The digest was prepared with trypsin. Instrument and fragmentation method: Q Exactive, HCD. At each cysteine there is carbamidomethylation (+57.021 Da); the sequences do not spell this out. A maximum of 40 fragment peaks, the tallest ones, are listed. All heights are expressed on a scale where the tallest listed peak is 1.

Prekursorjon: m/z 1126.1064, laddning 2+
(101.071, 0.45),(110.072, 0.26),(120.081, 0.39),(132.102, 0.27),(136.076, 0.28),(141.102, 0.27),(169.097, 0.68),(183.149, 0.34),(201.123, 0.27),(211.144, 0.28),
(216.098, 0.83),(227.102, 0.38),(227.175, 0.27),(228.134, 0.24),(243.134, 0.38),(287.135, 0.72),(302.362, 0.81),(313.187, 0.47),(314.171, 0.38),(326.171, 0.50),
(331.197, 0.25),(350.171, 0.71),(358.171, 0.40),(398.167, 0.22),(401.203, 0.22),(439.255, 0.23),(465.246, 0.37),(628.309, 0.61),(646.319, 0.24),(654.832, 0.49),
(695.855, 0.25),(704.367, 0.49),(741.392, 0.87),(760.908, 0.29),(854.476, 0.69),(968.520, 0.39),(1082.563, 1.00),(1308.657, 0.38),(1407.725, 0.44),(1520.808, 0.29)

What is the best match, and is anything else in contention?
VIHDYLINNPEVLLEASQAL, probability 99%

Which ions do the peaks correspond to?
1082.563 b9
741.392 b6
216.098 internal-SQ
287.135 internal-ASQ
854.476 b7
628.309 b5
326.171 internal-PEV
704.367 b12(2+)
654.832 b11(2+)
313.187 y3-H2O
101.071 imm(Q)
1407.725 b12
358.171 internal-ASQA
968.520 b8
314.171 y3-NH3
227.102 internal-PE
243.134 internal-LE
1308.657 b11
465.246 b4
760.908 b13(2+)
1520.808 b13
136.076 imm(Y)
227.175 internal-LI
132.102 y1
110.072 imm(H)
695.855 b12-NH3(2+)
331.197 y3
646.319 b11-NH3(2+)
228.134 internal-IN
439.255 internal-PEVL
401.203 y4-NH3

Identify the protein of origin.
27 kDa outer membrane protein (dsbA_2, A0A128ZWM7), residues 42 to 61; number of other genes with the same peptide: 3.

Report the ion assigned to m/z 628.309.
What appears at m/z 628.309 is b5, namely the first 5 residues (VIHDY), charge 1+.